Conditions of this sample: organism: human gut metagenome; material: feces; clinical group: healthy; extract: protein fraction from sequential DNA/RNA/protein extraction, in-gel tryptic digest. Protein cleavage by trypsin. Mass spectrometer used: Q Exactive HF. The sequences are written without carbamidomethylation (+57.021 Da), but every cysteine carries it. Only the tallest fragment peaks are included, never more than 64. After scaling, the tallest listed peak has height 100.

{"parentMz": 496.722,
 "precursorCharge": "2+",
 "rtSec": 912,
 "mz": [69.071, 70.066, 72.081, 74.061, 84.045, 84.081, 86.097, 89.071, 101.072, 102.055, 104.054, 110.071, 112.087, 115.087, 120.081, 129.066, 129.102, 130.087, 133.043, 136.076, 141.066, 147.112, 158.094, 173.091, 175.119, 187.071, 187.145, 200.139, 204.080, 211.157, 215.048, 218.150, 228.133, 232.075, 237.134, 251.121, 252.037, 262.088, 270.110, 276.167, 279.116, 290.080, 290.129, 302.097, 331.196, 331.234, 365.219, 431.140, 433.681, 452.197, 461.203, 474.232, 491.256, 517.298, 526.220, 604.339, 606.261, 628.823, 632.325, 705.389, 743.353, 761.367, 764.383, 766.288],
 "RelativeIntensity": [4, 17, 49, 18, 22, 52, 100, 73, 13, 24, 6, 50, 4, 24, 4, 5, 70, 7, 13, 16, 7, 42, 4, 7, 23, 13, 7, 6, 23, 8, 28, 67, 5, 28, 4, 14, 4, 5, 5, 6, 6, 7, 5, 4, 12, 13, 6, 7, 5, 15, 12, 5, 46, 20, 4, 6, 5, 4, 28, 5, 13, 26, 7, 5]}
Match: ACEDGEIAK
Estimated probability: 99%
Calculated mass: 991.4281 Da; Matched intensity: 52%; Precursor neutral mass: 991.429 Da; Residues the ladder does not order: G5-E6
Peak assignments: 147.112 is y(1), 218.150 is y(2), 331.234 is y(3), 517.298 is y(5), 632.325 is y(6), 761.367 is y(7), 461.203 is y(8)++, 232.075 is b(2), 129.102 is y(1)-H2O, 130.087 is y(1)-NH3, 200.139 is y(2)-H2O, 743.353 is y(7)-H2O, 452.197 is y(8)-H2O++, 204.080 is a(2), 302.097 is internal-EDG, 431.140 is internal-EDGE, 84.045 is imm(E-H2O), 84.081 is imm(K-NH3), 86.097 is imm(L/I), 102.055 is imm(E), 133.043 is imm(C(cam))